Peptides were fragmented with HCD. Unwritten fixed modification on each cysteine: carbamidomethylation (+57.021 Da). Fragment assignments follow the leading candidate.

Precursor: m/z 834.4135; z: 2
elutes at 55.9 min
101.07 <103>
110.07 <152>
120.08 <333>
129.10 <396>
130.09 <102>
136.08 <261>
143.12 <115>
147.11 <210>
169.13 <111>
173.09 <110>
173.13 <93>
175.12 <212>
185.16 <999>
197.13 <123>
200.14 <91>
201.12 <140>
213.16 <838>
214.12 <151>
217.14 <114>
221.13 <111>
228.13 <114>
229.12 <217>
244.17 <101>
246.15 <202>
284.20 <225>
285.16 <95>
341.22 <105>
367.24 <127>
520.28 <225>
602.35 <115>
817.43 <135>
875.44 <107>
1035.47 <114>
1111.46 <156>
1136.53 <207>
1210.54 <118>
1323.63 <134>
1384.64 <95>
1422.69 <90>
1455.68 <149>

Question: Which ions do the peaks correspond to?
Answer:
246.15: y2
602.35: y5
875.44: y8
1035.47: y9
1136.53: y10
1384.64: y12
1455.68: y13
213.16: b2
284.20: b3
1323.63: b12
1422.69: b13
228.13: y2-H2O
229.12: y2-NH3
367.24: b4-H2O
185.16: a2
173.09: internal AT
214.12: internal VN
120.08: F immonium

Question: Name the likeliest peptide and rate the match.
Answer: {"VIATFTCSGEKEVNL": "90%"}

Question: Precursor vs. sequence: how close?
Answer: By calculation the m/z is 834.4191, which means an error of -6.7 ppm.